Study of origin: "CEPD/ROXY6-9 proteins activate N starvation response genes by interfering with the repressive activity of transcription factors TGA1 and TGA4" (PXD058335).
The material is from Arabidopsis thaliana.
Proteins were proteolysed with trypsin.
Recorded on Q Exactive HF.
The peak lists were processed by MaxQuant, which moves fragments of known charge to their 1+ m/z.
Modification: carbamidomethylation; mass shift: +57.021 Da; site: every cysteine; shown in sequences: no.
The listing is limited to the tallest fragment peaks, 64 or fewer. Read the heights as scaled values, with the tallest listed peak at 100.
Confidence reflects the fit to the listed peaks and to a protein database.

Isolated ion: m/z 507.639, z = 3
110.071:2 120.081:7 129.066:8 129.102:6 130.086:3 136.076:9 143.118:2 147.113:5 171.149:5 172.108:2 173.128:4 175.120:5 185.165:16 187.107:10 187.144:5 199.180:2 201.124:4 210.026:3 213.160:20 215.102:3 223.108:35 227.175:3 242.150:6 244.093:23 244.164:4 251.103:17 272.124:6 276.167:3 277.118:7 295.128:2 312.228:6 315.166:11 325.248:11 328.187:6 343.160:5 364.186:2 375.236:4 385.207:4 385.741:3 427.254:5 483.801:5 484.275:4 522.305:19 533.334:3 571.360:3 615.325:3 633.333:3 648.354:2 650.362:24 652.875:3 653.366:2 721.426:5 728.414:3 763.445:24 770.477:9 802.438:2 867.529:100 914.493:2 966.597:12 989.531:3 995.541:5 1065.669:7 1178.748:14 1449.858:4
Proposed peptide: AGDVIVVPPKLEGVK, probability 0.99
Formula: C70H121N17O20; Explained intensity: 45%; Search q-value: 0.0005; Precursor neutral mass: 1519.895 Da; Stretches of unproven order: P9-V14
What each peak is:
ion	m/z
b2	129.066
y1-H2O	129.102
y1-NH3	130.086
y1	147.113
b3	244.093
internal-GDV	272.124
internal-VIV	312.228
a4	315.166
internal-DVI	328.187
b4	343.160
internal-GDVI	385.207
y7++	385.741
internal-DVIV	427.254
y9++	483.801
y10++	533.334
y7	770.477
y8	867.529
y9	966.597
y10	1065.669
y11	1178.748
y14	1449.858